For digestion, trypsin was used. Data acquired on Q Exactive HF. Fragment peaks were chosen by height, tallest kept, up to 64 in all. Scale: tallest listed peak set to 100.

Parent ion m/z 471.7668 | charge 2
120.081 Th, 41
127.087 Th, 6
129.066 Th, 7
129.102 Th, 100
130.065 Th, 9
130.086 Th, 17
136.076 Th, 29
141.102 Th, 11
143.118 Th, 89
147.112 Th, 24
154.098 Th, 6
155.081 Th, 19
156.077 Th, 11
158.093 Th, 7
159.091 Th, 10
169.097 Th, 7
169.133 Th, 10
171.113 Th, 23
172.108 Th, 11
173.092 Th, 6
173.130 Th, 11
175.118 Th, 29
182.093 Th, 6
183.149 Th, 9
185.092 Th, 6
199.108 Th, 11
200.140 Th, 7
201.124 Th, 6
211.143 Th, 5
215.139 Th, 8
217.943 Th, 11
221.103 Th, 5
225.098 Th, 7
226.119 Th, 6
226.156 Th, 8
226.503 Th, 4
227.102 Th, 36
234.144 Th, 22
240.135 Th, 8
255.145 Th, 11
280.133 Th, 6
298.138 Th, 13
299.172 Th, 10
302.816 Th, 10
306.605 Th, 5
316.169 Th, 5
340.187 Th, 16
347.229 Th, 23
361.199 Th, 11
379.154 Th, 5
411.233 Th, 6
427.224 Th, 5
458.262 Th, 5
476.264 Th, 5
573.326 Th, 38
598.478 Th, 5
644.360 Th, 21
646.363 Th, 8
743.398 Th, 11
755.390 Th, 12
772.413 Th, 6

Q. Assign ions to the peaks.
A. 147.112 is y1 +K | 234.144 is y2 +S | 347.229 is y3 +L | 476.264 is y4 +E | 573.326 is y5 +P | 644.360 is y6 +A | 772.413 is y7 +Q | 171.113 is b2 +GL | 299.172 is b3 +Q | 129.102 is y1-H2O | 130.086 is y1-NH3 | 458.262 is y4-H2O | 755.390 is y7-NH3 | 143.118 is a2 | 298.138 is internal-APE | 340.187 is internal-PEL

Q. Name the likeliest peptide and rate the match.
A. GLQAPELSK
Reliability: 99%
Could also be: none close

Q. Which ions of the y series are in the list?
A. y1, y2, y3, y4, y5, y6 and y7.

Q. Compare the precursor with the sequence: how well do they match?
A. The theoretical m/z is 471.7664, which gives an error of +0.9 ppm.

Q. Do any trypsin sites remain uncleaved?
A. None present.

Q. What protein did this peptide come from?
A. Sphingolipid long chain base-responsive protein PIL1 (Aud_004673, A0A8H3MZD4, Aspergillus udagawae), residues 25 to 33 (not unique: other genes encoding it, 3).